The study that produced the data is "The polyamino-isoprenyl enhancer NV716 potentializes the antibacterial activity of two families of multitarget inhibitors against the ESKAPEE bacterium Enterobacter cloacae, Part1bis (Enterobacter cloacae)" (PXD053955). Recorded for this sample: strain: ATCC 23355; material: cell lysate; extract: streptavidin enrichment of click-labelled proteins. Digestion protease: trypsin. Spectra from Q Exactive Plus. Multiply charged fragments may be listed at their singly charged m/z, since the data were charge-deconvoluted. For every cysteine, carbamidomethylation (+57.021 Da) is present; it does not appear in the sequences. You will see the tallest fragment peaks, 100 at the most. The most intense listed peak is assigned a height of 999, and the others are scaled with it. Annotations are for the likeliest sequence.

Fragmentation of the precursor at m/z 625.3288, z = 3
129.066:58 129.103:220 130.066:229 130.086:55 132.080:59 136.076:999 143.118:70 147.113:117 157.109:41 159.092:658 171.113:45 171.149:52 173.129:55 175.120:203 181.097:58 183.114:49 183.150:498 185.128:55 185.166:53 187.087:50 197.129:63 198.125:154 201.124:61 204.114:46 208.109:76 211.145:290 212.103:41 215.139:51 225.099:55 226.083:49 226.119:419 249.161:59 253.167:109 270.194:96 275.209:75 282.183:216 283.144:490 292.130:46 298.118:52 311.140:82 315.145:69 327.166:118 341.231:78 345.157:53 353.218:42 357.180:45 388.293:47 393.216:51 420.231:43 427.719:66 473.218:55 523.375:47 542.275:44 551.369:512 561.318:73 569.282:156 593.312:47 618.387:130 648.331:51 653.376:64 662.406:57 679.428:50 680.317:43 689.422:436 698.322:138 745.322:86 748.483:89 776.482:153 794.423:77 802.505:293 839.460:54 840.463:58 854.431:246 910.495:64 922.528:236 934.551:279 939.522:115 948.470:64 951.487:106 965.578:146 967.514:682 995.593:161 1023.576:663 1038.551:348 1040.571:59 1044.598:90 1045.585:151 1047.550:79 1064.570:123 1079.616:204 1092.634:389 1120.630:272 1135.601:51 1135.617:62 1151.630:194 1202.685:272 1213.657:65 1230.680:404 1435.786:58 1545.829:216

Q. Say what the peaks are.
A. 136.076 (Y immonium); 283.144 (a2); 689.422 (y6); 802.505 (y7); 129.103 (y1-H2O); 1545.829 (y13-H2O); 1079.616 (y9); 965.578 (y8); 618.387 (y5); 147.113 (y1); 311.140 (b2); 275.209 (y2); 1435.786 (y12); 130.086 (y1-NH3); 388.293 (y3); 357.180 (int QDL)

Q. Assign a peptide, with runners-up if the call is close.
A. FYQDLQNYLATELKK, probability 0.99

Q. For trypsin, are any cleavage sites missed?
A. missed=1; after K14.

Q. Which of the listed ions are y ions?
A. y1, y2, y3, y5, y6, y7, y8, y9 and y12.

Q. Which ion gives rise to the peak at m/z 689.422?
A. The peak at m/z 689.422 comes from y6, that is, the last 6 residues (ATELKK), charge 1+.